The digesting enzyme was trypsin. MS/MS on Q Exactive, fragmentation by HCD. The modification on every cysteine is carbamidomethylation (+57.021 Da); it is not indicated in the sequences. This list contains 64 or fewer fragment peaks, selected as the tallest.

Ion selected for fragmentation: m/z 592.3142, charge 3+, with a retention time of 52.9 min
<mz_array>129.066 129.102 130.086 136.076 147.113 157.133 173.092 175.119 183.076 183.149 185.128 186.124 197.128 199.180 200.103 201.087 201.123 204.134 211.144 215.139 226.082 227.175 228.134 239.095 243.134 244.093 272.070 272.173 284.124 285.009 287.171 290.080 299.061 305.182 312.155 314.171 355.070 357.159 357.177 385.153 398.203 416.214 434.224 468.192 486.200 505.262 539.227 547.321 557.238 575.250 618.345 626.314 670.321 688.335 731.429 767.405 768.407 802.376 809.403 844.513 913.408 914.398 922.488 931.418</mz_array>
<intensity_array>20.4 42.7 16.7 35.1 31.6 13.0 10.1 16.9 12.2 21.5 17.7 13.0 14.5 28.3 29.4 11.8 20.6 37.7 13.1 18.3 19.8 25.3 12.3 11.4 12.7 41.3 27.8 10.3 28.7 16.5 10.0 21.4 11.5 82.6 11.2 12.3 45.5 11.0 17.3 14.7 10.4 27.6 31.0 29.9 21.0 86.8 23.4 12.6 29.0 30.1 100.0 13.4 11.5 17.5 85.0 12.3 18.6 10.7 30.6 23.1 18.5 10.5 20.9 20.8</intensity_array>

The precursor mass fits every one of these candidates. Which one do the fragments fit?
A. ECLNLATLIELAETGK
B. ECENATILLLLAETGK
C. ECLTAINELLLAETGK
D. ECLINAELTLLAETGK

Answer C: ECLTAINELLLAETGK. b and y ions matched: 8 for A, 10 for B, 13 for C and 8 for D.

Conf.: 0.99
Peak labels:
129.102 → y1-H2O
130.086 → y1-NH3
147.113 → y1
157.133 → internal AI-CO
173.092 → internal TA
183.076 → internal AE-H2O
185.128 → internal AI
186.124 → y2-H2O
197.128 → internal LT-H2O
199.180 → internal LL-CO
201.087 → internal AE
204.134 → y2
215.139 → internal LT
226.082 → internal NE-H2O
227.175 → internal LL
228.134 → internal IN
243.134 → internal EL
244.093 → internal NE
272.070 → b2-H2O
287.171 → y3-H2O
290.080 → b2
305.182 → y3
314.171 → internal LAE
357.177 → internal INE
385.153 → b3-H2O
416.214 → y4-H2O
434.224 → y4
486.200 → b4-H2O
505.262 → y5
557.238 → b5-H2O
575.250 → b5
618.345 → y6
670.321 → b6-H2O
688.335 → b6
731.429 → y7
802.376 → b7
844.513 → y8
913.408 → b8-H2O
914.398 → b8-NH3
931.418 → b8